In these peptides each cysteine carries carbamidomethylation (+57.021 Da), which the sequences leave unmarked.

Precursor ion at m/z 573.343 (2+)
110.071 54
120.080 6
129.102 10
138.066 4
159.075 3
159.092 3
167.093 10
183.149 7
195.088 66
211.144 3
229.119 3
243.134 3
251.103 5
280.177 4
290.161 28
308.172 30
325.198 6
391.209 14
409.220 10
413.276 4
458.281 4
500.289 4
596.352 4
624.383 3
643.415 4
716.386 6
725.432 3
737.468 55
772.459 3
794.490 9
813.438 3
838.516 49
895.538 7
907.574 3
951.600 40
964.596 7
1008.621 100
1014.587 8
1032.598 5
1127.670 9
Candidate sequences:
1. HGITPARPIAL 99%
Modified residues: none
Chemical formula: C52H88N16O13
Monoisotopic mass: 1144.6717 Da
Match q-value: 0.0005
From protein: Large ribosomal subunit protein eL34 (rpl-34, A3QMC5)
Neutral mass: 1144.671 Da
Stretches of unproven order: P5-R7, P8-A10
Peaks accounted for: imm(H) = 110.071, a2 = 167.093, internal-PI-28 = 183.149, b2 = 195.088, internal-PI = 211.144, a3 = 280.177, b3-18 = 290.161, b3 = 308.172, internal-PAR = 325.198, b4-18 = 391.209, b4 = 409.220, y4 = 413.276, b7-17 = 716.386, y7 = 737.468, b8-17 = 813.438, y8 = 838.516, y9 = 951.600, y10 = 1008.621, b10 = 1014.587

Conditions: The sample was obtained from Caenorhabditis elegans. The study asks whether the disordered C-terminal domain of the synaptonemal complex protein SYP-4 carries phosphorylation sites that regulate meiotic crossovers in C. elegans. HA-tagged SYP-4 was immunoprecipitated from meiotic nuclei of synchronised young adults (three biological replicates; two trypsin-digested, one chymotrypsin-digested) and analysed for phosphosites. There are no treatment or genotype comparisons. Experimental condition: strain: syp-4::ha(ie29); gfp::cosa-1(meIs8); genotype: HA-tagged SYP-4, GFP-tagged COSA-1; material: meiotic nuclei from germline; time: young adult (48 hours after L1); medium: peptone-enriched nematode growth medium with E. coli OP50; treatment: bait: anti-HA antibody (SYP-4::HA); extract: anti-HA immunoprecipitation, in-gel digestion. For digestion, chymotrypsin was used.